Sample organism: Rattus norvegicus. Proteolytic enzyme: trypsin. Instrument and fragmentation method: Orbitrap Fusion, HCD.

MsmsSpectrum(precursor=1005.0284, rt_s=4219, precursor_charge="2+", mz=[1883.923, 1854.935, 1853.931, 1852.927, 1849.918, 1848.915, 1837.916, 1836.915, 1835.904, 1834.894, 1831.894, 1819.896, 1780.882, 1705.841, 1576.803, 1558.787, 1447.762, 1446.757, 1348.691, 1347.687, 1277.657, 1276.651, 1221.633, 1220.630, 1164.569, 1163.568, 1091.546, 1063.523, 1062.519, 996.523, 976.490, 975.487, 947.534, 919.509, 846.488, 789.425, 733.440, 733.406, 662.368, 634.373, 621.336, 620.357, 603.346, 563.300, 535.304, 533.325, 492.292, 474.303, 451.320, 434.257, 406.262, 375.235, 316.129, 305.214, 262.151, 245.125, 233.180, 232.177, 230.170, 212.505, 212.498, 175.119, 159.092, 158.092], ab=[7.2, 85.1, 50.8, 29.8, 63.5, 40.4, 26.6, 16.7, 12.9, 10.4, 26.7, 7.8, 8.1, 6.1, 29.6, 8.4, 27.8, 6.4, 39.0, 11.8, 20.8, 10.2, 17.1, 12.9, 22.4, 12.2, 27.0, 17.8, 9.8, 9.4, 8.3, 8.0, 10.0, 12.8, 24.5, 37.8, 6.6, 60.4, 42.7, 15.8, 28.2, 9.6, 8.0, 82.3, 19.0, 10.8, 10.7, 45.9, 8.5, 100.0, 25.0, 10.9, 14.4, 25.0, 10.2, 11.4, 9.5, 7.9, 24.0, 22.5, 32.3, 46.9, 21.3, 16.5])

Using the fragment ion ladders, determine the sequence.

Precursor m/z = 1005.0284, charge = 2+, neutral mass = 2008.042 Da.

The y ladder begins at 19.018 (water plus a proton) and is read from the C-terminus:
y1 175.119: +156.101 = R
y2 262.151: +87.032 = S
y3 375.235: +113.084 = L/I
y4 474.303: +99.068 = V
y5 603.346: +129.043 = E
y6 789.425: +186.079 = W
y? 975.487: +186.062 = tentatively W, or A + D, or E + G, order unknown
y? 1062.519: +87.032 = S
y? 1163.568: +101.049 = T
y? 1276.651: +113.083 = L/I
y? 1347.687: +71.036 = A
y? 1446.757: +99.070 = V
Spacing between the final y ion and MH+: 562.29 = perhaps E + E, after taking off the terminal +304.21

b series | from N-terminus | start H+ (1.007):
b1 434.257: +433.250 = E with the terminal +304.21
b2 563.300: +129.043 = E
b3 662.368: +99.068 = V
b4 733.406: +71.038 = A
b5 846.488: +113.082 = L/I
b6 947.534: +101.046 = T
b? 1220.630: +273.096 = tentatively C(+57.02) + L/I, or S + W, order unknown

Combined: (+304.21)-EEVALTS<gap 186.062>WEVLSR. These steps give only the mass of each gap. Leu and Ile weigh the same, so both are written L.

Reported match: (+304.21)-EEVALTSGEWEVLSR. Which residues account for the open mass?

186.062 = GE (calculated 186.064)
The peptide's calculated mass is 2008.044 Da.

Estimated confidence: 0.99
Assigned peaks:
- 158.092: y(1)-NH3
- 159.092: imm. W
- 175.119: y(1)
- 245.125: y(2)-NH3
- 262.151: y(2)
- 305.214: intact tag
- 316.129: internal-EW
- 375.235: y(3)
- 406.262: a(1)
- 434.257: b(1)
- 474.303: y(4)
- 535.304: a(2)
- 563.300: b(2)
- 603.346: y(5)
- 634.373: a(3)
- 662.368: b(3)
- 733.406: b(4)
- 789.425: y(6)
- 846.488: b(5)
- 947.534: b(6)
- 975.487: y(8)
- 976.490: y(8) 13C
- 996.523: precursor-NH3 2+
- 1062.519: y(9)
- 1163.568: y(10)
- 1220.630: b(9)
- 1221.633: b(9) 13C
- 1276.651: y(11)
- 1347.687: y(12)
- 1446.757: y(13)
- 1558.787: y(14)-NH3